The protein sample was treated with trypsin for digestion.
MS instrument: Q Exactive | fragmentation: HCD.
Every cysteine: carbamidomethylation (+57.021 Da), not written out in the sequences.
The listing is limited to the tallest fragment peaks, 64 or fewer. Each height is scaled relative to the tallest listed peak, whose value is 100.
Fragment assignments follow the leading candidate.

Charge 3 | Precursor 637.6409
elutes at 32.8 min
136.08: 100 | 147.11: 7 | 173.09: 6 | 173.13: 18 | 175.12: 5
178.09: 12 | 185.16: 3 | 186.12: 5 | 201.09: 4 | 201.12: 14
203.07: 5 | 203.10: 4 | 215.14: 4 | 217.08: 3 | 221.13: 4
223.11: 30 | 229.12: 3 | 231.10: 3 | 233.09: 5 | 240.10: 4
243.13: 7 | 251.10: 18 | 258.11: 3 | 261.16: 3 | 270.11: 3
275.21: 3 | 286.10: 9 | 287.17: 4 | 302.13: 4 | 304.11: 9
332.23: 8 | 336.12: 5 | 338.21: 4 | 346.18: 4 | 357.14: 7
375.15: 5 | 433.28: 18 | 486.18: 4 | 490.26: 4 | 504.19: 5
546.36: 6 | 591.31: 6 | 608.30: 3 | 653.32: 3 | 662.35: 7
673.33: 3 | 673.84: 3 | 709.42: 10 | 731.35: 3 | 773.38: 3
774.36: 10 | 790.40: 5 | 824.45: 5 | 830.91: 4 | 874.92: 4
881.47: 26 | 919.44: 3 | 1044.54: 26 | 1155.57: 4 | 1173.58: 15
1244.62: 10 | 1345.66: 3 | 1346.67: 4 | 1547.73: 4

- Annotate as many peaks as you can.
  immonium Y 136.08; a2 223.11; y8 881.47; y9 1044.54; SI-28 internal 173.13; b2 251.10; y4 433.28; y10 1173.58; SI internal 201.12; y14^2 774.36; y6 709.42; y11 1244.62; SDT internal 304.11; SDT-18 internal 286.10; y3 332.23; y1 147.11; TA internal 173.09; y5 546.36; SDTA internal 375.15; b2-18 233.09; YGD internal 336.12; GK internal 186.12; SD internal 203.07; y7 824.45; b3-18 346.18; IT internal 215.14; TAE internal 302.13; y15^2 830.91; y14 1547.73; TGK internal 287.17; y10-18 1155.57; AE internal 201.09; y12 iso1 1346.67; y12^2 iso1 673.84; y2 275.21; DT internal 217.08; y12 1345.66; y12^2 673.33

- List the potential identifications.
  1) YSISDTAEYGDYITGKK	99%

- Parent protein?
  Ketol-acid reductoisomerase (NADP(+)) (ilvC, A3DIE1, Acetivibrio thermocellus), residues 249 to 265.